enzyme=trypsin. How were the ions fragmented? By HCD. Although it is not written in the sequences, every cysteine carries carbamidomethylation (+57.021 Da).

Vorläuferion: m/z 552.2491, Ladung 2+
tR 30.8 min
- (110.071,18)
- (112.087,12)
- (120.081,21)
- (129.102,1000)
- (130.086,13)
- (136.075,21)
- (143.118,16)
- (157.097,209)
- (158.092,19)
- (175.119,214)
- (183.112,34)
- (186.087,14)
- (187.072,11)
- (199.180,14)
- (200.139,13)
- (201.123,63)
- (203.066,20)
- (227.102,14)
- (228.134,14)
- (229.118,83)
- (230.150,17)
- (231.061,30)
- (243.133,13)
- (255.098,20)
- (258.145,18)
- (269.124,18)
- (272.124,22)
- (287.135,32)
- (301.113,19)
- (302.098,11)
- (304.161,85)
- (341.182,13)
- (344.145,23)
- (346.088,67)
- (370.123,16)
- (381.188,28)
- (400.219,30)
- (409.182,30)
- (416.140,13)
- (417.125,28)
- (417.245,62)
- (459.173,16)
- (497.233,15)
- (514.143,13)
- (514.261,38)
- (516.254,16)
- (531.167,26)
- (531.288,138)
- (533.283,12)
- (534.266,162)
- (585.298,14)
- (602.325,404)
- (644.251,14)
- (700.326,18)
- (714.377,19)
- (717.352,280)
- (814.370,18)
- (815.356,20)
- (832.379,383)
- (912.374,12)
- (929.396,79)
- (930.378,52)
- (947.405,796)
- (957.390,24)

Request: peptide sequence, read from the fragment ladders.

Precursor: m/z 552.2491; charge: 2+; neutral mass: 1102.484 Da.

The y-ion series, read from the C-terminus, with a start of 19.018 (water plus a proton):
y1 175.119: +156.101 = R
y2 304.161: +129.042 = E
y3 417.245: +113.084 = L/I
y4 531.288: +114.043 = N
y5 602.325: +71.037 = A
y6 717.352: +115.027 = D
y7 832.379: +115.027 = D
y8 947.405: +115.026 = D
Subtract the last y ion from the whole peptide (MH+): 156.09 = a gap (could be R, or G + V, in either order)

The b ladder begins at 1.007 (a proton) and is read from the N-terminus:
b(n) 157.097: +156.090 = a gap (could be R, or G + V, in either order)
b(n) 272.124: +115.027 = D

These singly charged ions give only part of the sequence: [gap 156.090]DDDANLER. Each L may be isoleucine.

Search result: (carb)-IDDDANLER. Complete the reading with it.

156.090 = (carb)-I (calculated 156.090)
Calculated mass 1102.489 Da; observed 1102.484 Da.

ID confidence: secure, 99%
Peak assignments: {"112.087": "R-NH3 immonium", "129.102": "a1", "157.097": "b1", "158.092": "y1-NH3", "175.119": "y1", "186.087": "internal AN", "187.072": "internal DA", "200.139": "internal NL-CO", "203.066": "internal DD-CO", "228.134": "internal NL", "231.061": "internal DD", "243.133": "internal LE", "272.124": "b2", "287.135": "y2-NH3", "301.113": "internal DAN", "302.098": "internal DDA", "304.161": "y2", "346.088": "internal DDD", "400.219": "y3-NH3", "416.140": "internal DDAN", "417.125": "internal DDDA", "417.245": "y3", "514.261": "y4-NH3", "531.288": "y4", "585.298": "y5-NH3", "602.325": "y5", "700.326": "y6-NH3", "717.352": "y6", "814.370": "y7-H2O", "815.356": "y7-NH3", "832.379": "y7", "930.378": "y8-NH3", "947.405": "y8"}